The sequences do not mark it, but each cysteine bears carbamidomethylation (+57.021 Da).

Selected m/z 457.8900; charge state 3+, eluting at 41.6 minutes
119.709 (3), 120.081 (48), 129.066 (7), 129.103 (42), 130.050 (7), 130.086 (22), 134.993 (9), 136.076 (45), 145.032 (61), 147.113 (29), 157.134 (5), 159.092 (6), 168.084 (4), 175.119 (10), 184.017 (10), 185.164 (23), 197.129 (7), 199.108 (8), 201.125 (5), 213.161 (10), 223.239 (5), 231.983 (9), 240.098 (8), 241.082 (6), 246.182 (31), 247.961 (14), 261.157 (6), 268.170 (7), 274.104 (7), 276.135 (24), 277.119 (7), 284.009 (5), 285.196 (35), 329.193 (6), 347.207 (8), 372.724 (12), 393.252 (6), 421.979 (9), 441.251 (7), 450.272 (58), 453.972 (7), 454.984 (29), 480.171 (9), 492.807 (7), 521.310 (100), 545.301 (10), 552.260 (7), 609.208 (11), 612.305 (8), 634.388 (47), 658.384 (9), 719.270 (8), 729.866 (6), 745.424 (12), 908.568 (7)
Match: YGDSGEQIAGFVK isolated at M+1
How sure: probable, 90%
Formula: C61H91N15O21
Theoretical neutral mass: 1369.6514 Da
Organism: Homo sapiens
Measured neutral mass: 1370.648 Da (M+1 peak)
Order not shown by the fragments: Y1-G5
Annotation:
120.081	imm(F)
129.066	int(AG)
129.103	y1-H2O
130.086	y1-NH3
136.076	imm(Y)
147.113	y1
197.129	y3^2+
246.182	y2
261.157	y5^2+
274.104	int(SGE)
276.135	int(AGF)
393.252	y3
450.272	y4
480.171	b5
521.310	y5
609.208	b6
634.388	y6
719.270	b7-H2O
745.424	y7-NH3

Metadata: The origin of the sample is Homo sapiens. Digestion: trypsin. The experiment used HCD for fragmentation.